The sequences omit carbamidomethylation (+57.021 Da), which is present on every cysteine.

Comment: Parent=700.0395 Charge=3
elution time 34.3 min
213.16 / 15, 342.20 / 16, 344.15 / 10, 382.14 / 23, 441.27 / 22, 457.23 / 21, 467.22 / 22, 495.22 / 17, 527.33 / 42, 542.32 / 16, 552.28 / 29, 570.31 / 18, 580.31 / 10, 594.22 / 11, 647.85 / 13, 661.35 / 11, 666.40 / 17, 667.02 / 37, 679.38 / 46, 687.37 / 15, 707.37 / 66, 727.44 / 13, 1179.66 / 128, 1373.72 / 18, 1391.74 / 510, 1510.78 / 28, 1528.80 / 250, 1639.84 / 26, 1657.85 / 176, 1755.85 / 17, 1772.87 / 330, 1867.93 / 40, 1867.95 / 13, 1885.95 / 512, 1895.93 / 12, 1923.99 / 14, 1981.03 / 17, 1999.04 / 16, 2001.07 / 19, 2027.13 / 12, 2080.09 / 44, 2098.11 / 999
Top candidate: VLIDEHPDAYYVRPALAR
Estimated probability: 99%
Other possibilities: none
Modified residues: none; Chemical formula: C96H148N26O27; Intensity explained: 93%; Backbone bonds with an ion: 10 of 17; Protein's organism: Caulobacter vibrioides; Neutral mass: 2097.097 Da; Order not shown by the fragments: A9-R13, P14-A17
Explained peaks:
213.16 / 15 [b2+], 342.20 / 16 [int. LID], 344.15 / 10 [?], 382.14 / 23 [int. DEH], 441.27 / 22 [b4+], 457.23 / 21 [?], 467.22 / 22 [?], 495.22 / 17 [int. IDEH], 527.33 / 42 [y5+], 542.32 / 16 [a5+], 552.28 / 29 [?], 570.31 / 18 [b5+], 580.31 / 10 [?], 594.22 / 11 [?], 647.85 / 13 [y11++], 661.35 / 11 [?], 666.40 / 17 [y6-NH3+], 667.02 / 37 [y17+++], 679.38 / 46 [a6+], 687.37 / 15 [y12-H2O++], 707.37 / 66 [b6+], 727.44 / 13 [?], 1179.66 / 128 [y10+], 1373.72 / 18 [y12-H2O+], 1391.74 / 510 [y12+], 1510.78 / 28 [y13-H2O+], 1528.80 / 250 [y13+], 1639.84 / 26 [y14-H2O+], 1657.85 / 176 [y14+], 1755.85 / 17 [y15-NH3+], 1772.87 / 330 [y15+], 1867.93 / 40 [?], 1867.95 / 13 [y16-H2O+], 1885.95 / 512 [y16+], 1895.93 / 12 [?], 1923.99 / 14 [b17+], 1981.03 / 17 [y17-H2O+], 1999.04 / 16 [y17+], 2001.07 / 19 [?], 2027.13 / 12 [?], 2080.09 / 44 [?], 2098.11 / 999 [precursor+]

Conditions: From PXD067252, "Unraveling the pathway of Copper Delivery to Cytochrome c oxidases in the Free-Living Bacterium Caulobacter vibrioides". The biological source of the sample is Caulobacter vibrioides NA1000. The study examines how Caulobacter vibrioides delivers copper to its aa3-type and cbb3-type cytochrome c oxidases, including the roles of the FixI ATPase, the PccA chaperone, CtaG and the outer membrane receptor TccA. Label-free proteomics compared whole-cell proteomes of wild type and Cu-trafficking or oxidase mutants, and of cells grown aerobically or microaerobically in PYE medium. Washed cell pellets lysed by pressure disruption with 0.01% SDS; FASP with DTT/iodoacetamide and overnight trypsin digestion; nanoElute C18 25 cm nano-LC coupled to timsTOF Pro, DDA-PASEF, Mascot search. The sample: strain: NA1000; material: whole cells. The peptides result from digestion with trypsin. Run on timsTOF Pro.